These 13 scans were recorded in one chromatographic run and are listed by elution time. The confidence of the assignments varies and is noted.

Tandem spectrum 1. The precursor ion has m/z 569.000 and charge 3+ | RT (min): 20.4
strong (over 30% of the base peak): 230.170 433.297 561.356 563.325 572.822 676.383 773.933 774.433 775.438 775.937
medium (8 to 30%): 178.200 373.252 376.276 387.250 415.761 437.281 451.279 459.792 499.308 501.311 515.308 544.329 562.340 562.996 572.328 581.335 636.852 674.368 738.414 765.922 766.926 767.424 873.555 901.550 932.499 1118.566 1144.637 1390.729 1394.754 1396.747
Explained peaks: 376.276 -> y1, 433.297 -> y2, 561.356 -> y3, 676.383 -> y4, 932.499 -> y7, 1118.566 -> y9, 387.250 -> b3 2+, 415.761 -> b4 2+, 901.550 -> b5, 451.279 -> b5 2+, 515.308 -> b6 2+, 1144.637 -> b7, 572.822 -> b7 2+, 636.852 -> b8 2+, 544.329 -> y3-NH3, 873.555 -> a5, 562.996 -> precursor-H2O 3+, 563.325 -> precursor-NH3 3+, 230.170 -> cleaved tag
Matches:
1. (tmt)-K(tmt)GEGAQN(deam)QGK(tmt)	very strong
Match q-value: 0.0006
Order taken from the database: G2-E3

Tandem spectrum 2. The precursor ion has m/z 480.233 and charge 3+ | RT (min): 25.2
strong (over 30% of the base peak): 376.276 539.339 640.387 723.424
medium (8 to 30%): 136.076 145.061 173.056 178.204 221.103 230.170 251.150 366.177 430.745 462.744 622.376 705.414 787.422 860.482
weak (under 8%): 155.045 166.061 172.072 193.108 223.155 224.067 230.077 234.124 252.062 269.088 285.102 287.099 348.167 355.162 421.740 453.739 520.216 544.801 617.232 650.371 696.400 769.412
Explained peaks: 376.276 -> y1, 539.339 -> y2, 640.387 -> y3, 787.422 -> y4, 462.744 -> y5 2+, 173.056 -> b2, 287.099 -> b3, 622.376 -> y3-H2O, 723.424 -> y4-CH4SO, 769.412 -> y4-H2O, 860.482 -> y5-CH4SO, 430.745 -> y5-CH4SO 2+, 453.739 -> y5-H2O 2+, 155.045 -> b2-H2O, 269.088 -> b3-H2O, 145.061 -> a2, 172.072 -> GN internal, 223.155 -> LH-CO internal, 230.077 -> ND internal, 251.150 -> LH internal, 285.102 -> HM(ox) internal, 366.177 -> DLH internal, 136.076 -> imm(Y), 230.170 -> cleaved tag
Matches:
1. DGNDLHM(ox)TYK(tmt)	very strong
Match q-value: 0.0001
Order taken from the database: D1-G2, D4-L5

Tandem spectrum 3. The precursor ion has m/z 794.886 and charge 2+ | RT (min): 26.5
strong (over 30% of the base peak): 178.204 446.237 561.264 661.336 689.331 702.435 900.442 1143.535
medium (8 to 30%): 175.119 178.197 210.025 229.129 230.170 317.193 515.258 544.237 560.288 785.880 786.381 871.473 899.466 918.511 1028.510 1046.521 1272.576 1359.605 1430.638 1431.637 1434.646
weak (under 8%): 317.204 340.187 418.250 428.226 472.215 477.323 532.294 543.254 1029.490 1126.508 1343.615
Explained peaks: 175.119 -> y1, 317.193 -> y3, 561.264 -> y5, 900.442 -> y8, 1029.490 -> y9, 317.204 -> b1, 560.288 -> b3, 689.331 -> b4, 786.381 -> b5, 899.466 -> b6, 1028.510 -> b7, 1143.535 -> b8, 1272.576 -> b9, 1343.615 -> b10, 229.129 -> y2-NH3, 428.226 -> y4-H2O, 544.237 -> y5-NH3, 1126.508 -> b8-NH3, 418.250 -> a2, 532.294 -> a3, 661.336 -> a4, 871.473 -> a6, 785.880 -> precursor-H2O 2+, 340.187 -> EPI internal, 230.170 -> cleaved tag
Matches:
1. (tmt)-SENEPIEN(deam)EAAR	very strong
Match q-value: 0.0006
Order taken from the database: E2-N3

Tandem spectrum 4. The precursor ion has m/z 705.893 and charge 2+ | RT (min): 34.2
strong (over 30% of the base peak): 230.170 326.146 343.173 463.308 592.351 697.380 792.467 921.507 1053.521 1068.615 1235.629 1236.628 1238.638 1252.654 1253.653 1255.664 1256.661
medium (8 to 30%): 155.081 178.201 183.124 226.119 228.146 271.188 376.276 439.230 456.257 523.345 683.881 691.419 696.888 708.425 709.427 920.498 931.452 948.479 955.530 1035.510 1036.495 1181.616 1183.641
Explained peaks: 376.276 -> y1, 463.308 -> y2, 592.351 -> y3, 691.419 -> y4, 792.467 -> y5, 955.530 -> y6, 1068.615 -> y7, 1183.641 -> y8, 228.146 -> b2, 343.173 -> b3, 456.257 -> b4, 948.479 -> b8, 1035.510 -> b9, 326.146 -> b3-NH3, 439.230 -> b4-NH3, 931.452 -> b8-NH3, 696.888 -> precursor-H2O 2+, 697.380 -> precursor-NH3 2+, 230.170 -> cleaved tag
Matches:
1. RADLYTVESK(tmt)	very strong
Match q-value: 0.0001
Order taken from the database: R1-A2

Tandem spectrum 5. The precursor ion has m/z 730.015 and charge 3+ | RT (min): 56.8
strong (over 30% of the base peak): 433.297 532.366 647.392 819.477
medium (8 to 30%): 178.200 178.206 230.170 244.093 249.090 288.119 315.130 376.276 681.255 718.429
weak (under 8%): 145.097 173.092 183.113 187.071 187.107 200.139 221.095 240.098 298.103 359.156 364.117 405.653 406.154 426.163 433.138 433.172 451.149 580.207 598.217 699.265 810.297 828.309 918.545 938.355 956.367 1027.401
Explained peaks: 376.276 -> y1, 433.297 -> y2, 532.366 -> y3, 647.392 -> y4, 718.429 -> y5, 819.477 -> y6, 918.545 -> y7, 249.090 -> b2, 364.117 -> b3, 451.149 -> b4, 598.217 -> b5, 699.265 -> b6, 828.309 -> b7, 956.367 -> b8, 1027.401 -> b9, 433.138 -> b4-H2O, 580.207 -> b5-H2O, 681.255 -> b6-H2O, 810.297 -> b7-H2O, 938.355 -> b8-H2O, 221.095 -> a2, 145.097 -> TA-CO internal, 173.092 -> TA internal, 187.071 -> AD internal, 244.093 -> DQ internal, 288.119 -> TAD internal, 315.130 -> QAD internal, 359.156 -> TEQ internal, 230.170 -> cleaved tag
Matches:
1. M(ox)TDSFTEQADQVTADVGK(tmt)	very strong
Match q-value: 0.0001
Order taken from the database: M1-T2, D10-Q11

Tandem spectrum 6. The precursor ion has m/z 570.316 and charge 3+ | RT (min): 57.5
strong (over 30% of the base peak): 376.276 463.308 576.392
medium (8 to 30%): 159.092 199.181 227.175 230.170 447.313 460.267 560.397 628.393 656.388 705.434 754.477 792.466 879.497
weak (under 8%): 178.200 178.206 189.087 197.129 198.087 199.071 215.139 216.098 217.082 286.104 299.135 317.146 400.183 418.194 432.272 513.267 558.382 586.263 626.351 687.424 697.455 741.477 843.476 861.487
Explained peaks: 376.276 -> y1, 463.308 -> y2, 576.392 -> y3, 705.434 -> y4, 792.466 -> y5, 879.497 -> y6, 227.175 -> b2, 558.382 -> y3-H2O, 687.424 -> y4-H2O, 861.487 -> y6-H2O, 626.351 -> b6-H2O, 199.181 -> a2, 189.087 -> SE-CO internal, 197.129 -> LT-H2O internal, 198.087 -> TN-H2O internal, 199.071 -> SE-H2O internal, 215.139 -> LT internal, 216.098 -> TN internal, 217.082 -> SE internal, 299.135 -> TTN-H2O internal, 317.146 -> TTN internal, 418.194 -> TTNT internal, 159.092 -> imm(W), 230.170 -> cleaved tag
Matches:
1. ILTTNTWSSELSK(tmt)	very strong
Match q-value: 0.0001
Order taken from the database: T3-W7

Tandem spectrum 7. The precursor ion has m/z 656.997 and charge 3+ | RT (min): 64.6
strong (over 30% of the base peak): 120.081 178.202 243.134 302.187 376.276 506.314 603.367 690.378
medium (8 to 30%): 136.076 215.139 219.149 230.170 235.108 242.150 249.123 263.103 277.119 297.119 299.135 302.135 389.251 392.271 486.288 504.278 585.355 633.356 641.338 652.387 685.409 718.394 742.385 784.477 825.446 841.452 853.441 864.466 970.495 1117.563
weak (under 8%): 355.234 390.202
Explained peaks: 376.276 -> y1, 652.387 -> y3, 864.466 -> y5, 242.150 -> b2, 355.234 -> b3, 120.081 -> imm(F), 230.170 -> cleaved tag
Matches:
1. IQLMIVC(cam)C(cam)SPDFEK(tmt)	moderate

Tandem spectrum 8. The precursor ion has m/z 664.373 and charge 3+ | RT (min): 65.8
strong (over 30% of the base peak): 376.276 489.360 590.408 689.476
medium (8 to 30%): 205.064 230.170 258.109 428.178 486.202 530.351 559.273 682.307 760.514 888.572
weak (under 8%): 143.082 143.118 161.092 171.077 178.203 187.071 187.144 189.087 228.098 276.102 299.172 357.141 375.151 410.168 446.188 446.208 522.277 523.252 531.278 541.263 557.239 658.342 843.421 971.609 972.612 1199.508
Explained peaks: 376.276 -> y1, 489.360 -> y2, 590.408 -> y3, 689.476 -> y4, 760.514 -> y5, 888.572 -> y7, 189.087 -> b2, 375.151 -> b4, 446.188 -> b5, 559.273 -> b6, 658.342 -> b7, 843.421 -> b9, 971.609 -> y8-CH4SO, 171.077 -> b2-H2O, 228.098 -> b3-H2O, 357.141 -> b4-H2O, 428.178 -> b5-H2O, 541.263 -> b6-H2O, 161.092 -> a2, 531.278 -> a6, 143.082 -> AA internal, 187.071 -> GE internal, 205.064 -> M(ox)G internal, 258.109 -> GEA internal, 276.102 -> M(ox)GA internal, 299.172 -> QGL internal, 446.208 -> QGLM(ox) internal, 230.170 -> cleaved tag, 972.612 -> y8-CH4SO isotope
Matches:
1. STGEALVQGLM(ox)GAAVTLK(tmt)	very strong
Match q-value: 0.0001
Order taken from the database: S1-T2, G3-E4, Q8-G9, L10-M11, G12-A13

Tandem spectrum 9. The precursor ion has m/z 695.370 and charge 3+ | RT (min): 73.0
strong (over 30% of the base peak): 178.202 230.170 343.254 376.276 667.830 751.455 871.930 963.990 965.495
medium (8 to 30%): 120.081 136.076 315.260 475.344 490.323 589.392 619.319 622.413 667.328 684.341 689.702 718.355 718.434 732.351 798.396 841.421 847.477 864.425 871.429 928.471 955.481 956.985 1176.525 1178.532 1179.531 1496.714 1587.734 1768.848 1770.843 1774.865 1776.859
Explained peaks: 376.276 -> y1, 475.344 -> y2, 622.413 -> y3, 751.455 -> y4, 619.319 -> y8 2+, 871.429 -> y12 2+, 343.254 -> b1, 490.323 -> b2, 589.392 -> b3, 718.434 -> b4, 847.477 -> b5, 315.260 -> a1, 689.702 -> precursor-NH3 3+, 120.081 -> imm(F), 136.076 -> imm(Y), 230.170 -> cleaved tag
Matches:
1. (tmt)-IFVEESVYDEFVK(tmt) with a sodium ion in place of a proton (+21.982 Da); the site is not settled	strong

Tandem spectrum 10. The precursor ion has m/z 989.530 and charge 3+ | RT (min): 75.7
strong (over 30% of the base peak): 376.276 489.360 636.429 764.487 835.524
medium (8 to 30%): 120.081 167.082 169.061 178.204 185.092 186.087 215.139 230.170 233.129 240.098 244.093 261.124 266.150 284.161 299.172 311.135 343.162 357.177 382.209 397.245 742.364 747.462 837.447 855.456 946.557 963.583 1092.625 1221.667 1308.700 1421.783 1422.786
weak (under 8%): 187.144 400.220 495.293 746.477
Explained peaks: 376.276 -> y1, 489.360 -> y2, 636.429 -> y3, 764.487 -> y4, 835.524 -> y5, 963.583 -> y6, 1092.625 -> y7, 1221.667 -> y8, 1308.700 -> y9, 1421.783 -> y10, 186.087 -> b2, 299.172 -> b3, 400.220 -> b4, 855.456 -> b8, 746.477 -> y4-H2O, 747.462 -> y4-NH3, 946.557 -> y6-NH3, 169.061 -> b2-NH3, 382.209 -> b4-H2O, 495.293 -> b5-H2O, 837.447 -> b8-H2O, 167.082 -> PS-H2O internal, 185.092 -> PS internal, 187.144 -> LT-CO internal, 215.139 -> LT internal, 233.129 -> PY-CO internal, 244.093 -> DQ internal, 261.124 -> PY internal, 266.150 -> PSV-H2O internal, 284.161 -> PSV internal, 343.162 -> DQV internal, 357.177 -> IDQ internal, 397.245 -> PSVL internal, 120.081 -> imm(F), 230.170 -> cleaved tag, 1422.786 -> y10 isotope
Matches:
1. GQLTIDQVFPYPSVLSEEQAQFLK(tmt)	very strong
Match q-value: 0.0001
Order taken from the database: G1-Q2, I5-V8, F9-V14

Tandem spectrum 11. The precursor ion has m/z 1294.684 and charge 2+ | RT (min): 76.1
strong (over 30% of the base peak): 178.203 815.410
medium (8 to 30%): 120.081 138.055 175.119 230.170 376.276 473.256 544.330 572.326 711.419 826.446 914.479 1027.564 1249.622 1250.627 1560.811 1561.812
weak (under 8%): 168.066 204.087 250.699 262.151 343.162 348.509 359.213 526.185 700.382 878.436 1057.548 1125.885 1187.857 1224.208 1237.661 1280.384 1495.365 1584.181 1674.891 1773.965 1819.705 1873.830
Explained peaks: 175.119 -> y1, 711.419 -> y5, 826.446 -> y6, 1249.622 -> y10, 1560.811 -> y13, 359.213 -> b1, 473.256 -> b2, 572.326 -> b3, 700.382 -> b4, 815.410 -> b5, 914.479 -> b6, 1027.564 -> b7, 544.330 -> a3, 343.162 -> VQD internal, 120.081 -> imm(F), 230.170 -> cleaved tag, 1250.627 -> y10 isotope, 1561.812 -> y13 isotope
Matches:
1. (tmt)-ENVQDVLPTLPNPDDYFLLR with an M+1 precursor	very strong
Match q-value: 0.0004
Order taken from the database: P8-L10, P11-D14, Y16-L19

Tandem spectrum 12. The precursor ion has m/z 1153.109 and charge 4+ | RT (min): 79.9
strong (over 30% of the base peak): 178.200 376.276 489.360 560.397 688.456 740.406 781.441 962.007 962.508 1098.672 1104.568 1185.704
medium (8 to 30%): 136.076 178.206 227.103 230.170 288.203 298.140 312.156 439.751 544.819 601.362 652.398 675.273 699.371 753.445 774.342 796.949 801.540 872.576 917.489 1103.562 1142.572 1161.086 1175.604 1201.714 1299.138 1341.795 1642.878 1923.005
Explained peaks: 376.276 -> y1, 489.360 -> y2, 560.397 -> y3, 688.456 -> y4, 801.540 -> y5, 872.576 -> y6, 1098.672 -> y8, 1185.704 -> y9, 1341.795 -> y11, 652.398 -> b4, 781.441 -> b5, 439.751 -> b6 2+, 544.819 -> b8 2+, 1201.714 -> b9, 601.362 -> b9 2+, 740.406 -> b11 2+, 796.949 -> b12 2+, 1923.005 -> b15, 962.007 -> b15 2+, 1103.562 -> b18 2+, 1299.138 -> b21 2+, 753.445 -> a5, 227.103 -> EP internal, 298.140 -> PEA internal, 675.273 -> PGENYN internal, 699.371 -> PPLLYD internal, 136.076 -> imm(Y), 230.170 -> cleaved tag, 962.508 -> b15 2+ isotope
Matches:
1. (tmt)-LTAHEPPLLYDLSQDPGENYNVLESIEGVSPEALQALK(tmt) with an M+1 precursor	very strong
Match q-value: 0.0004
Order taken from the database: L1-H4, P7-L8, Y10-D11, S13-D15, P16-E18, N19-N21, V22-E27, G28-V29, P31-E32

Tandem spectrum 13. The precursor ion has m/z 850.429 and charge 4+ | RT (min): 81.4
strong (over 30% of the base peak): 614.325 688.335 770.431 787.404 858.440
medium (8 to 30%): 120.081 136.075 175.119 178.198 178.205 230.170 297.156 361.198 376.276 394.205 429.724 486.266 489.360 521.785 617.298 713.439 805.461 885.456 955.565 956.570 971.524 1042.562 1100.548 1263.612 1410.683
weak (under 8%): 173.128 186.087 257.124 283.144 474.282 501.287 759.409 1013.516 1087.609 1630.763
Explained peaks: 175.119 -> y1, 361.198 -> y2, 474.282 -> y3, 770.431 -> y6, 885.456 -> y7, 1013.516 -> y8, 1100.548 -> y9, 1263.612 -> y10, 1410.683 -> y11, 1630.763 -> y13, 617.298 -> b3, 688.335 -> b4, 787.404 -> b5, 858.440 -> b6, 971.524 -> b7, 1042.562 -> b8, 759.409 -> a5, 186.087 -> AN internal, 257.124 -> ANA internal, 297.156 -> PAQ internal, 120.081 -> imm(F), 136.075 -> imm(Y), 230.170 -> cleaved tag
Matches:
1. (tmt)-EEEAVAIANAAEVGLAGYFYSQDPAQIWR with an M+1 precursor	very strong
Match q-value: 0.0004
Order taken from the database: E1-E3, N9-A16, G17-Y18, P24-Q26

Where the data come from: Sample origin: Mus musculus. Digestion: trypsin. Instrument and fragmentation method: Orbitrap Fusion Lumos, HCD.